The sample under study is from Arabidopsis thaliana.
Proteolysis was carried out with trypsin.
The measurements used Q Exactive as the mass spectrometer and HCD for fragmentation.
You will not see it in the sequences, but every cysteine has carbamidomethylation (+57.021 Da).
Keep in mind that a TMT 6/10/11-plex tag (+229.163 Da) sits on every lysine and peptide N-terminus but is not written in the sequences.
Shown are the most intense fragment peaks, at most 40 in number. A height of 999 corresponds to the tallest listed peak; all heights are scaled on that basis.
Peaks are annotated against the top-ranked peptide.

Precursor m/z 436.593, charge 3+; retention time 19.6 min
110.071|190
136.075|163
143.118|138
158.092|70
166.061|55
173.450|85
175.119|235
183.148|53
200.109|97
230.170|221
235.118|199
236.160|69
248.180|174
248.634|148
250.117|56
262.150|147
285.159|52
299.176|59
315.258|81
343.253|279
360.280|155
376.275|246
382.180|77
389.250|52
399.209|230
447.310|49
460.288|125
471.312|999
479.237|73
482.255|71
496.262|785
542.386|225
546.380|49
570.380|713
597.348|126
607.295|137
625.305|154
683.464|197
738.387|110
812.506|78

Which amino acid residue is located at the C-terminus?
R, arginine.

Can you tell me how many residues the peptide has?
Peptide length = 9 residues.

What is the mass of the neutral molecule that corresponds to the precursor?
1306.757 Da, where the mass equals 3 times (m/z − 1.00728).

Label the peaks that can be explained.
- Imm-H, 110.071
- y1-NH3, 158.092
- y1, 175.119
- y3++, 200.109
- whole tag, 230.170
- PH internal, 235.118
- y4++, 248.634
- y2, 262.150
- a1, 315.258
- b1, 343.253
- y3-NH3, 382.180
- y3, 399.209
- b2, 471.312
- y4-NH3, 479.237
- y4, 496.262
- a3, 542.386
- b3, 570.380
- y5-H2O, 607.295
- y5, 625.305
- b4, 683.464
- y6, 738.387
- b5, 812.506

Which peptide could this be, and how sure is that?
IQVLEPHSR [almost certain]

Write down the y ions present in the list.
y1, y2, y3, y4, y5 and y6.

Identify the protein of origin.
FG-GAP repeat-containing protein (NERD1, F4J381), residues 73 to 81 (shared; other genes: 3).

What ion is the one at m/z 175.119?
The ion at m/z 175.119 is y1, corresponding to the last residue (R), charge 1+.

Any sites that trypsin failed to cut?
No missed cleavages.